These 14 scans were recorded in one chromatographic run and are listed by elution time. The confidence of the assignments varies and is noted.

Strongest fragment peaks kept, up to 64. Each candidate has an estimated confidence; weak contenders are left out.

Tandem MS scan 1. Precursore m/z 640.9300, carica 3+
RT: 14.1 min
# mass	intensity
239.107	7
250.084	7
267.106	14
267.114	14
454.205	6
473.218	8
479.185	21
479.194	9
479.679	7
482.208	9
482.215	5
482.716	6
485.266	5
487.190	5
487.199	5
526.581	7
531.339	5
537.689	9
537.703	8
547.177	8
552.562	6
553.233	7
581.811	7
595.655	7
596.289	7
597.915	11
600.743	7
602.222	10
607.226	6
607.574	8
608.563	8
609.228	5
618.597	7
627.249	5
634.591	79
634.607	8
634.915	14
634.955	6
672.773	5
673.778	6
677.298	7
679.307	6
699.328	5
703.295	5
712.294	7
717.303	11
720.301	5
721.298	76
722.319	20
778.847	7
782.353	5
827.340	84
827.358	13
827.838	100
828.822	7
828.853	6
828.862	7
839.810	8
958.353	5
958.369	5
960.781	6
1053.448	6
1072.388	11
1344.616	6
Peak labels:
y14²⁺ 13C: 827.838
y14²⁺: 827.340
prec-H2O³⁺: 634.591
y12²⁺: 721.298
b4: 479.185
b2: 267.106
prec-NH3³⁺: 634.915
b13²⁺: 717.303
y8: 1072.388
y4: 602.222
y9²⁺: 600.743
y12-H2O²⁺: 712.294
b9²⁺ 13C: 482.716
b9²⁺: 482.215
y3: 487.199
y11²⁺: 672.773
b7: 720.301
Ranked matches:
1) EHPDPGSKDPEEDY[Phospho]PK at M+1 | 0.99
Mods: phosphorylation on Y14; Elemental formula: C79H115N20O34P; Share of listed intensity explained: 58%; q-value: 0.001

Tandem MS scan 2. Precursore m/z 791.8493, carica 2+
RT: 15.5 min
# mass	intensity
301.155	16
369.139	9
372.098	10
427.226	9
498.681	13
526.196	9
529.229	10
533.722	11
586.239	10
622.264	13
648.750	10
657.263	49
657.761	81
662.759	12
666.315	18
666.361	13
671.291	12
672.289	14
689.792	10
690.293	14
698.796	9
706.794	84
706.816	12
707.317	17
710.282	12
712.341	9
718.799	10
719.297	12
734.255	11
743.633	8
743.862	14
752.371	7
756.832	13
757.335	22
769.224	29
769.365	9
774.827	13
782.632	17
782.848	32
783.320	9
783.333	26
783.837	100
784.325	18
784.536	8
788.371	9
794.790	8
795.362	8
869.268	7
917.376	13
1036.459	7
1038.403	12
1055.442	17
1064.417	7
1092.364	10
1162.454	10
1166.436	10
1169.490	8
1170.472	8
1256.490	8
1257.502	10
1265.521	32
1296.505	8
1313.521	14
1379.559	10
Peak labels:
y12²⁺: 706.794
y11²⁺: 657.263
b11: 1265.521
prec-H2O²⁺: 782.848
prec-NH3²⁺: 783.333
b7: 666.315
y3-NH3: 301.155
b12²⁺: 690.293
y11: 1313.521
y7: 917.376
b13²⁺ 13C: 719.297
b9: 1038.403
b13-NH3²⁺: 710.282
b10: 1166.436
y11-NH3²⁺: 648.750
y10 13C: 1257.502
b12: 1379.559
b13²⁺: 718.799
y10: 1256.490
b8: 795.362
y11-NH3: 1296.505
Ranked matches:
1) AVVGSDHEY[Phospho]QVNGK | 0.99
Mods: phosphorylation on Y9; Elemental formula: C64H100N19O26P; Share of listed intensity explained: 39%; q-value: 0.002

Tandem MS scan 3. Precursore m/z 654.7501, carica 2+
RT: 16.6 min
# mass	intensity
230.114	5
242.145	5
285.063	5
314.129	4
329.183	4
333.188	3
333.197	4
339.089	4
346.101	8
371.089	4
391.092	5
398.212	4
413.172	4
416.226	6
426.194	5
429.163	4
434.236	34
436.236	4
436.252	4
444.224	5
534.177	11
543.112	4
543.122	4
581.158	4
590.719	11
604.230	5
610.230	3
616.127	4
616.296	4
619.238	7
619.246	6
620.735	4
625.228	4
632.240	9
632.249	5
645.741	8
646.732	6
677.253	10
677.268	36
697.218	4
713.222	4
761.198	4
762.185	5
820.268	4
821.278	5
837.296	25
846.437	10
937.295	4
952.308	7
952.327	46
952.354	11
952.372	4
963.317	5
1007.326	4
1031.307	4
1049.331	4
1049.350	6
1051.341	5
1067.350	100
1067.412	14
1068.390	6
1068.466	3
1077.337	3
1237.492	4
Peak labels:
y8: 1067.350
y7: 952.327
y5: 677.268
y4: 434.236
y6: 837.296
y8²⁺: 534.177
y9²⁺: 590.719
b6: 632.240
prec-H2O²⁺: 645.741
y10²⁺: 619.238
y4-H2O: 416.226
internal DDC[Carbamidomethyl]: 391.092
b3: 242.145
y6-NH3: 820.268
y8-H2O: 1049.331
y3: 333.188
y10-H2O²⁺: 610.230
Ranked matches:
1) AGIDDC[Carbamidomethyl]Y[Phospho]TSAR | 0.99
Mods: carbamidomethylation on C6 and phosphorylation on Y7; Elemental formula: C49H78N15O23PS; Share of listed intensity explained: 57%; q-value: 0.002

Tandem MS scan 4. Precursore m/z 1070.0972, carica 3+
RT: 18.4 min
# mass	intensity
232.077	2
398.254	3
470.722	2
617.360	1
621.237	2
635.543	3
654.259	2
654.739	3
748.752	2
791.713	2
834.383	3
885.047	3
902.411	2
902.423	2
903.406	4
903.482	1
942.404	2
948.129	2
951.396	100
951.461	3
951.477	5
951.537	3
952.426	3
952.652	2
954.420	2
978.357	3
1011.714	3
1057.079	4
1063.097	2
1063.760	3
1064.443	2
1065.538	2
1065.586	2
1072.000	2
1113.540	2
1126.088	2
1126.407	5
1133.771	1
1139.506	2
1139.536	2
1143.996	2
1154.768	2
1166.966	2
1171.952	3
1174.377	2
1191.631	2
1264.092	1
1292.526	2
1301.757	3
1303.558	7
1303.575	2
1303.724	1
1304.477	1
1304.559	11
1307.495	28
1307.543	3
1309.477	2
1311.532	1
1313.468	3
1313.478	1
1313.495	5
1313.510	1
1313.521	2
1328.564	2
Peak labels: none
Ranked matches: no reliable match

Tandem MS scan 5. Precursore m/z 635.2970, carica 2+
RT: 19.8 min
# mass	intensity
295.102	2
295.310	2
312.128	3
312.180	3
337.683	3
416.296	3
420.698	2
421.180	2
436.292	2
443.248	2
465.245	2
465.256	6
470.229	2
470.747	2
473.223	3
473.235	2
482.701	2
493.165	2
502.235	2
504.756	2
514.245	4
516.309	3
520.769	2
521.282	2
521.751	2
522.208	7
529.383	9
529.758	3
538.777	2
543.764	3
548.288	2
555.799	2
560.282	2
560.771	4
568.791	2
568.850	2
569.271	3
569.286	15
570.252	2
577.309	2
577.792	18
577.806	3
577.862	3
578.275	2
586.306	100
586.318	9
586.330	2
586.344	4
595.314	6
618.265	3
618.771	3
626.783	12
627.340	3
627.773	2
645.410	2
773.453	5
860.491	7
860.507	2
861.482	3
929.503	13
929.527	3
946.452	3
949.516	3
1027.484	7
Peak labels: none
Ranked matches: no peptide assigned

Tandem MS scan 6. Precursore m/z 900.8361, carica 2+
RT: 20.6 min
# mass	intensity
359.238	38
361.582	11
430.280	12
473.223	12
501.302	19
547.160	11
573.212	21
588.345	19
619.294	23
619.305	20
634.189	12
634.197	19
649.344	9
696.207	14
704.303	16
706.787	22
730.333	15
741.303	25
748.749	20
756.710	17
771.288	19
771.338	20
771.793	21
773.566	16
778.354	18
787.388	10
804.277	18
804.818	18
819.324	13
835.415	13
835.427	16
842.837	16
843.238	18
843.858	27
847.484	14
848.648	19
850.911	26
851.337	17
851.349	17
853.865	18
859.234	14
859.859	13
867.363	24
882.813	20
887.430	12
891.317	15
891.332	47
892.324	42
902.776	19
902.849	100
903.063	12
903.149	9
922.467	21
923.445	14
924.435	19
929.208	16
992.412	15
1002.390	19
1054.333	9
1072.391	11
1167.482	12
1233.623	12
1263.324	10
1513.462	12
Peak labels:
y3: 359.238
y13²⁺ 13C: 771.793
y13²⁺: 771.288
y6: 588.345
b5: 634.197
y9: 1002.390
prec-NH3²⁺: 891.317
y8: 835.415
y4: 430.280
b4: 547.160
Ranked matches:
1) C[Carbamidomethyl]PEC[Carbamidomethyl]SYS[Phospho]C[Carbamidomethyl]SSAAALR at M+2 | 0.70
2) C[Carbamidomethyl]PEC[Carbamidomethyl]SYSC[Carbamidomethyl]S[Phospho]SAAALR at M+2 | 0.10
Too few site-determining ions to place the modification firmly.

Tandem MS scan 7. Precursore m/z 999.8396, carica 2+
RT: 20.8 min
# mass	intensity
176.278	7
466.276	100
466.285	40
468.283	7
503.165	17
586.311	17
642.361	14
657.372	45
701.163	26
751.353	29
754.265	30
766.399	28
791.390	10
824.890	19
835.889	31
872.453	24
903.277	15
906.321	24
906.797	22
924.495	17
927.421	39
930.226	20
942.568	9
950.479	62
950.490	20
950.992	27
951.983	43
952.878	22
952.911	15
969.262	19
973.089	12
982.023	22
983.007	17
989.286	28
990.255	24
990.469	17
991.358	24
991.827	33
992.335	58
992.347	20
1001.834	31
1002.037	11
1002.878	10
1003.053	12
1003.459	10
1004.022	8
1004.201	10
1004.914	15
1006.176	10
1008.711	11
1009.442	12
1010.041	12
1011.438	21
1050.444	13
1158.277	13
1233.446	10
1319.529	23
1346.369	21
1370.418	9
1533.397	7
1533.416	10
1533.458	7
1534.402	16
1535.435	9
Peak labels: none
Ranked matches: not identified

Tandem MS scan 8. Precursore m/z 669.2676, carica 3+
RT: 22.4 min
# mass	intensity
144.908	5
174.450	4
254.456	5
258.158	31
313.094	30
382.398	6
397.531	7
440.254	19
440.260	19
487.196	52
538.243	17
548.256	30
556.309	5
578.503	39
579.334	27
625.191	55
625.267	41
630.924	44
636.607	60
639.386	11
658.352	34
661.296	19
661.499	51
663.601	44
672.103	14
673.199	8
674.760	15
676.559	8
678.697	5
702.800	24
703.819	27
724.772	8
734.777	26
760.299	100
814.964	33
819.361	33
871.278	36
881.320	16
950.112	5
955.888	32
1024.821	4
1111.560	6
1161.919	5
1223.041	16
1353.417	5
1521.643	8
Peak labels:
b12²⁺: 760.299
prec-H3PO4³⁺: 636.607
y3: 487.196
prec-NH3³⁺: 663.601
b2: 258.158
y11²⁺: 734.777
b11²⁺: 702.800
b4-H3PO4: 440.260
b4: 538.243
Ranked matches:
1) TRLS[Phospho]PPRASY[Phospho]DDPY[Phospho]K | 0.40
2) TRLS[Phospho]PPRAS[Phospho]YDDPY[Phospho]K | 0.10
Too few site-determining ions to place the modification firmly.

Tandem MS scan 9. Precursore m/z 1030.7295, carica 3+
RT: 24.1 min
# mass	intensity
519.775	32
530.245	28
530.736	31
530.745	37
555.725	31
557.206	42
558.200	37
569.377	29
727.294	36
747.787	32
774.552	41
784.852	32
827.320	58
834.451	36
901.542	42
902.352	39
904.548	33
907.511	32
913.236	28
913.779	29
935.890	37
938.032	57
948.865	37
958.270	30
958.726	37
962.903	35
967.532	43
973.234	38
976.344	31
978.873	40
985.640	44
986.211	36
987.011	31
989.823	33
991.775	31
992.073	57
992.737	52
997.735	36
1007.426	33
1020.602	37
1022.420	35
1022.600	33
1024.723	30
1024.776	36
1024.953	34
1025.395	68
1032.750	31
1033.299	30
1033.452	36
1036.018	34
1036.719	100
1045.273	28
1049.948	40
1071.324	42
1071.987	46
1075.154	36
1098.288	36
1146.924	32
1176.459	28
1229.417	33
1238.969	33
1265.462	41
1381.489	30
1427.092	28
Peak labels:
y17²⁺: 827.320
y20²⁺: 978.873
prec-H3PO4³⁺: 997.735
y10: 1033.452
y25²⁺: 1238.969
b24-NH3²⁺: 1229.417
b19-H2O²⁺: 976.344
prec-NH3³⁺: 1024.723
Ranked matches:
1) HC[Carbamidomethyl]DSINSDFGSESGGC[Carbamidomethyl]GDSSPGPS[Phospho]ASQGPR at M+1 | 0.20
2) HC[Carbamidomethyl]DSINSDFGSESGGC[Carbamidomethyl]GDSSPGPSAS[Phospho]QGPR at M+1 | 0.20
3) HC[Carbamidomethyl]DSINS[Phospho]DFGSESGGC[Carbamidomethyl]GDSSPGPSASQGPR at M+1 | 0.05
Too few site-determining ions to place the modification firmly.

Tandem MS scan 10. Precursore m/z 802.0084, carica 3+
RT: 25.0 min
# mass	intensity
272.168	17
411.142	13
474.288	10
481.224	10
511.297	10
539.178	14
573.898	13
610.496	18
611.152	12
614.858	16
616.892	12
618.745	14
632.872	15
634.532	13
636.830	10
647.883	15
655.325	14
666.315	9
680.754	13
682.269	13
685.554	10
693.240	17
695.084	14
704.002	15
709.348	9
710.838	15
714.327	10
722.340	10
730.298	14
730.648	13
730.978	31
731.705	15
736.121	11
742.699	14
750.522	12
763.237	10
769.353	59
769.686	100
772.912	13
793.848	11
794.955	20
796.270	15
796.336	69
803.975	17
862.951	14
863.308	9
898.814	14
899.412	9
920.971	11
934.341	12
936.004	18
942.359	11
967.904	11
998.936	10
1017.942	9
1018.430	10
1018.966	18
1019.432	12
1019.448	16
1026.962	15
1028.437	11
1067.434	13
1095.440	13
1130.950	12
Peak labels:
prec-H3PO4³⁺ 13C: 769.686
prec-NH3³⁺: 796.336
prec-H3PO4³⁺: 769.353
y19³⁺ 13C: 730.978
y2: 272.168
y19³⁺: 730.648
y19²⁺: 1095.440
y18-NH3²⁺: 1018.430
y5-H3PO4: 511.297
b7: 722.340
b19-H3PO4²⁺: 1017.942
y7: 863.308
Ranked matches:
1) VDHGAEIITQS[Phospho]PGRSS[Phospho]VAS[Phospho]PR | 0.25
2) VDHGAEIITQS[Phospho]PGRS[Phospho]SVAS[Phospho]PR | 0.25
Too few site-determining ions to place the modification firmly.

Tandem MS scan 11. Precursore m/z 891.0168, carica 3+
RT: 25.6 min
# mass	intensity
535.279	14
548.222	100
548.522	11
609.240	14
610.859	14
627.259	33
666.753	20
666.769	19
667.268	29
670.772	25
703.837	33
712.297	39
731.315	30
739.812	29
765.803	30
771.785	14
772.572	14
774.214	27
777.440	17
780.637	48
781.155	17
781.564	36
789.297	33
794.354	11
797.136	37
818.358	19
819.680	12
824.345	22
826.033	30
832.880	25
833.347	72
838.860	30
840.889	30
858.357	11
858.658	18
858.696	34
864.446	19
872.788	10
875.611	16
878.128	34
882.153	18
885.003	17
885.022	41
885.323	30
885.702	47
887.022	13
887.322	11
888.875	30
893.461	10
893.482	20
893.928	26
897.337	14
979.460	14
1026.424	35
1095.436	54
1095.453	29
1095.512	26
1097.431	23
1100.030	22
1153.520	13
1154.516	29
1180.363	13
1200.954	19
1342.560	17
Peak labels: none
Ranked matches: none found

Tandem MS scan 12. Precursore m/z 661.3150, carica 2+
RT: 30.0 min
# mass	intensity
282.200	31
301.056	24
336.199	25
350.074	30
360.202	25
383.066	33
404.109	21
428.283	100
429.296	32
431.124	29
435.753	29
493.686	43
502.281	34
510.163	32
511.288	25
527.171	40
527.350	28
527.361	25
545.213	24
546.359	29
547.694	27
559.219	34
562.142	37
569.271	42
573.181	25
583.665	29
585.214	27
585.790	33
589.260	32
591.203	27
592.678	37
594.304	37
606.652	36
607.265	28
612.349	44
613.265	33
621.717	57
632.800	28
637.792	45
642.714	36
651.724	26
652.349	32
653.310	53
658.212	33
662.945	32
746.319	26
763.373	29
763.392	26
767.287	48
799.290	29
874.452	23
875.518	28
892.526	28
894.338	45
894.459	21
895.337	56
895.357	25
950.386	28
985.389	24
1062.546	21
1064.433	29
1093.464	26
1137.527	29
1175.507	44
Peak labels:
y4: 428.283
b7: 894.338
b10: 1175.507
y9-H2O²⁺: 502.281
b5: 658.212
y10²⁺: 632.800
y5: 527.350
y8: 892.526
y9²⁺: 511.288
b2: 301.056
Ranked matches:
1) GY[Phospho]EEVHVPALK | 0.99
Mods: phosphorylation on Y2; Elemental formula: C57H89N14O20P; Share of listed intensity explained: 18%; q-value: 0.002

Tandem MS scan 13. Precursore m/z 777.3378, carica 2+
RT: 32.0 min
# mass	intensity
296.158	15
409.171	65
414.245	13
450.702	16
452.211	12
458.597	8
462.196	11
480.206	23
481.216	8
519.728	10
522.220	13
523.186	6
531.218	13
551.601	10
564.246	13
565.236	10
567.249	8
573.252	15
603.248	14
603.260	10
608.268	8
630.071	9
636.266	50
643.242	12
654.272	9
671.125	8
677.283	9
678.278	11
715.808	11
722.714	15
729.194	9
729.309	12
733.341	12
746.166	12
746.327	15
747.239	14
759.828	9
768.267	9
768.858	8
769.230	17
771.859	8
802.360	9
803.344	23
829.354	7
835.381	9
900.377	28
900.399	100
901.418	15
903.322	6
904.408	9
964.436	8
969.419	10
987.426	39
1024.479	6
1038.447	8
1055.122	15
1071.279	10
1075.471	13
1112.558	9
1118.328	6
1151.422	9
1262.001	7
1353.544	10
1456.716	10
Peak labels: none
Ranked matches: no confident match

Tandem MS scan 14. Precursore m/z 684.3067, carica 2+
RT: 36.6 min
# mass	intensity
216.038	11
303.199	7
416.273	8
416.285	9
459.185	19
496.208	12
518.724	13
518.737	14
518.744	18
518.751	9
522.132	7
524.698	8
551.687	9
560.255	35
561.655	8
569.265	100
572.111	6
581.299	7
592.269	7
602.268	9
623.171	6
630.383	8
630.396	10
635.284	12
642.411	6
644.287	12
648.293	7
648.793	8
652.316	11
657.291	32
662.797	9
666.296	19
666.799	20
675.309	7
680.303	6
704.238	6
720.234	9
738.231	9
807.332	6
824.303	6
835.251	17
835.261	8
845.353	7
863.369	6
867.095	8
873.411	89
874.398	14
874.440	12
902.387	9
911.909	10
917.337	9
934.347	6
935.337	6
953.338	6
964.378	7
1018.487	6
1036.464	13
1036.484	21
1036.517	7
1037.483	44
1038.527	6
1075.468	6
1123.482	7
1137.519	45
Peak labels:
y9²⁺: 569.265
y7: 873.411
y9: 1137.519
y9-H2O²⁺: 560.255
y8: 1036.484
y8²⁺: 518.744
b6-H2O: 835.251
y4: 416.285
b5-H2O: 720.234
b5: 738.231
y6: 630.383
prec-H2O²⁺: 675.309
y3: 303.199
internal TYY[Phospho]D: 623.171
Ranked matches:
1) ETTYY[Phospho]DVLGVK | 0.99
Mods: phosphorylation on Y5; Elemental formula: C59H91N12O23P; Share of listed intensity explained: 43%; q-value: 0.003

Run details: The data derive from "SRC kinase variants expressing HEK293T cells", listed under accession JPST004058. The analysed material came from Homo sapiens. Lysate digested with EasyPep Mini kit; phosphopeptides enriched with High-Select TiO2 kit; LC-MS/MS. Sample details: strain: HEK293T; material: cell lysate; extract: TiO2 phosphopeptide enrichment. Proteolysis was carried out with trypsin.